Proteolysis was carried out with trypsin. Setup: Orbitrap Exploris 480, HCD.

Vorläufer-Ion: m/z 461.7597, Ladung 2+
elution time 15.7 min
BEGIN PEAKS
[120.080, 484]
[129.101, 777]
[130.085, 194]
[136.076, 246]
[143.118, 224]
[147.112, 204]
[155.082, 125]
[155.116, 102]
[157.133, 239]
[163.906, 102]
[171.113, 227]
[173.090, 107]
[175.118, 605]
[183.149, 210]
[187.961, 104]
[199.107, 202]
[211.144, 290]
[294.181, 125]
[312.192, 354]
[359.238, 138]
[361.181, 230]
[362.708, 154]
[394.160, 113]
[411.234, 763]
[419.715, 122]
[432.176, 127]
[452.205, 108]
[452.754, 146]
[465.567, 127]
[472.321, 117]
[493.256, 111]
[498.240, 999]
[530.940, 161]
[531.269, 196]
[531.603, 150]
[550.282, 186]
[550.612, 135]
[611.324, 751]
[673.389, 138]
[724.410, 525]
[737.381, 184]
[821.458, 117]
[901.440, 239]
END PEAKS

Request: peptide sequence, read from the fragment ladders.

The precursor sits at m/z 461.7597 with charge 2+, so the neutral mass is 921.505 Da.

y ions read from the C-terminal end; the starting point is water plus a proton (19.018):
y1 175.118: +156.100 = R
y ion 361.181: +186.063 = possibly W, or A + D, or E + G (order not shown)
y ion 498.240: +137.059 = H
y ion 611.324: +113.084 = L/I
y ion 724.410: +113.086 = L/I
y ion 821.458: +97.048 = P
End of the y ladder to MH+: 101.05 = T

Reading from the N-terminal end, the b series starts at a proton (1.007):
b2 199.107: +198.100 = possibly P + T (order not shown)
b3 312.192: +113.085 = L/I

Result: TPLLH[186.063 Da]R, incomplete where a mass is shown. L is written for L/I.

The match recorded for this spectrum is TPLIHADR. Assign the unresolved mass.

Gap 186.063 -> AD (186.064)
Total: 921.503 Da calculated, 921.505 Da from the precursor.

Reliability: 0.99
Annotation:
175.118,y1
361.181,y3
498.240,y4
611.324,y5
724.410,y6
362.708,y6^2
821.458,y7
411.234,y7^2
199.107,b2
312.192,b3
294.181,b3-18
171.113,a2
452.754,parent-18^2
183.149,internal PL-28
211.144,internal PL